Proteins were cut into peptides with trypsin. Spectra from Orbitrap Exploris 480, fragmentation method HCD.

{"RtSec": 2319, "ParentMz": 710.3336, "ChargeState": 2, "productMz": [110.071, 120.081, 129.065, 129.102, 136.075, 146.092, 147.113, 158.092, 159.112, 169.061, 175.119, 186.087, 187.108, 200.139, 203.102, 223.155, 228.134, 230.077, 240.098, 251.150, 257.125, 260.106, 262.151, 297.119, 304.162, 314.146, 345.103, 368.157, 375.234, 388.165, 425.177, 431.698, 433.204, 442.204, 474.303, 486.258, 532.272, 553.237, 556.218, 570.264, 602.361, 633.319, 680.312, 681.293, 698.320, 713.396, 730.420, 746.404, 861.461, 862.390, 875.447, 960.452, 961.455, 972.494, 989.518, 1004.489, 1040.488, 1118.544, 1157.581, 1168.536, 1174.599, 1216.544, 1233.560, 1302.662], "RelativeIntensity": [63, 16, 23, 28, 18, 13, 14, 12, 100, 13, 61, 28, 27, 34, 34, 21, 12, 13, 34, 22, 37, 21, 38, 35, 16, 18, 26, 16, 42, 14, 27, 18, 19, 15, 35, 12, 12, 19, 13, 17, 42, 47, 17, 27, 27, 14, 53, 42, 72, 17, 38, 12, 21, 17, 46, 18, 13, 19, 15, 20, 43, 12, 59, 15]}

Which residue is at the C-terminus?
Arginine, i.e. R.

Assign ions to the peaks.
a2	159.112
y1	175.119
y10	1233.560
y5	633.319
y6	746.404
y7	875.447
b2	187.108
y3	433.204
y8	1004.489
y2	304.162
y4	532.272
y1-NH3	158.092

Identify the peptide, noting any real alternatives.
{"SVDNEELTVEER": 0.99}
Likely also present: QQQGQQMQGQQMQQVISR, 3+, precursor 711.01. Ions: b2 257.125, y2 262.151, y3 375.234, b4 442.204, y4 474.303, b5 570.264, y5 602.361, b6 698.320, y6 730.420, y7 861.461, y8 989.518, y10 1174.599, y11 1302.662